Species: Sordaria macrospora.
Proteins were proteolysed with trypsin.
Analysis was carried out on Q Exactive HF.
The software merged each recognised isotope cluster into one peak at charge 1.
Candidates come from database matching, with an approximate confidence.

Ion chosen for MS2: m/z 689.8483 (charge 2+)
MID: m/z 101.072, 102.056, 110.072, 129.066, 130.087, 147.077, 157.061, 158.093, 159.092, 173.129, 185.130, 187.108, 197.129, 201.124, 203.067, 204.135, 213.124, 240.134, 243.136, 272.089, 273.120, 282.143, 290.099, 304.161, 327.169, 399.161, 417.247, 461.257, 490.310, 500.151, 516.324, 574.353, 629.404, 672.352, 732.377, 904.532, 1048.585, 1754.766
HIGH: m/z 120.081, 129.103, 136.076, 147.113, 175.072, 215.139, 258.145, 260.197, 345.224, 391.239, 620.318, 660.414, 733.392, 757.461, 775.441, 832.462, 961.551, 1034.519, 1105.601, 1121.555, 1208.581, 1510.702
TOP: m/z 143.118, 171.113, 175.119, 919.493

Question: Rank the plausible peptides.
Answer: GLSSDSGN(+0.98)GLVMLK, 0.99

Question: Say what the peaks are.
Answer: 129.103 = y1-H2O | 130.087 = y1-NH3 | 143.118 = a2 | 147.077 = internal SS-CO | 147.113 = y1 | 157.061 = internal SS-H2O | 171.113 = b2 | 173.129 = internal LS-CO | 175.072 = internal SS | 201.124 = internal LS | 203.067 = internal SD | 240.134 = b3-H2O | 258.145 = b3 | 260.197 = y2 | 272.089 = internal SSD-H2O | 290.099 = internal SSD | 327.169 = b4-H2O | 391.239 = y3 | 490.310 = y4 | 660.414 = y6 | 775.441 = y7 | 832.462 = y8 | 919.493 = y9 | 1034.519 = y10 | 1121.555 = y11 | 1208.581 = y12

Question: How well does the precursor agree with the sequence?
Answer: The error is +0.8 ppm, given a calculated m/z of 689.8478.

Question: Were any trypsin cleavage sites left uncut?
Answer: None.

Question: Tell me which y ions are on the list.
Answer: y1, y2, y3, y4, y6, y7, y8, y9, y10, y11 and y12.

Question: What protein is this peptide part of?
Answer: Twinfilin (SMACR_05307, A0A8S8ZSN1), residues 195 to 208.